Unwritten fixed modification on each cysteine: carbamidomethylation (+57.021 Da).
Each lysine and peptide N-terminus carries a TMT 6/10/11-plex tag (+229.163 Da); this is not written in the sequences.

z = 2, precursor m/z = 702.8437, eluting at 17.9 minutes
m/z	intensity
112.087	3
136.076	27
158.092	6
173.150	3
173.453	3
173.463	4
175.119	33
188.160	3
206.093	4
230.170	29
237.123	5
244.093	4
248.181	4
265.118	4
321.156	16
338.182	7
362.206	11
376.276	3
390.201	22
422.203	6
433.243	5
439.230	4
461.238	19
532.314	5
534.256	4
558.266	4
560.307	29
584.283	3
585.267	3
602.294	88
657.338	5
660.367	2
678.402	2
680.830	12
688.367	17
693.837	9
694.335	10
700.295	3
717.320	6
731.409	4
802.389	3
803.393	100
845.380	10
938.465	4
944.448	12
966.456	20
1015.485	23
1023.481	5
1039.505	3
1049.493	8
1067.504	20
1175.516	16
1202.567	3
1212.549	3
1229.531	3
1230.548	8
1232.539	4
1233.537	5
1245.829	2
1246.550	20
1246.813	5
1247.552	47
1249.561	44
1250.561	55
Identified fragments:
175.12  y1 +R
338.18  y2 +Y
439.23  y3 +T
602.29  y4 +Y
717.32  y5 +D
845.38  y6 +Q
944.45  y7 +V
1015.49  y8 +A
390.20  b1 +C
461.24  b2 +A
560.31  b3 +V
688.37  b4 +Q
803.39  b5 +D
966.46  b6 +Y
1067.50  b7 +T
158.09  y1-NH3
321.16  y2-NH3
422.20  y3-NH3
584.28  y4-H2O
585.27  y4-NH3
700.30  y5-NH3
1049.49  b7-H2O
1212.55  b8-H2O
362.21  a1
433.24  a2
532.31  a3
660.37  a4
938.47  a6
1039.51  a7
693.84  precursor-H2O²⁺
694.34  precursor-NH3²⁺
237.12  internal YT-CO
244.09  internal QD
265.12  internal YT
112.09  immonium R-NH3
136.08  immonium Y
230.17  tag ion
Proposed sequence: CAVQDYTYR, 99%
PTMs: only the fixed ones
Monoisotopic mass: 1403.6706 Da
Matched intensity: 68%
Cleavages seen: 8 of 8
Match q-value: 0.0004
From protein: Sperm microtubule inner protein 6 (SPMIP6, Q8NCR6)
Residues: 66-74
Precursor neutral mass: 1403.673 Da

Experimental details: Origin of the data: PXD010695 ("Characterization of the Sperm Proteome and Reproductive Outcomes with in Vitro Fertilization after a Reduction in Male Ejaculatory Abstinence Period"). Organism: Homo sapiens. Sample details: material: sperm from semen; clinical group: normal. The proteins underwent trypsin digestion. Precursors were fragmented using HCD; instrument: Orbitrap Fusion.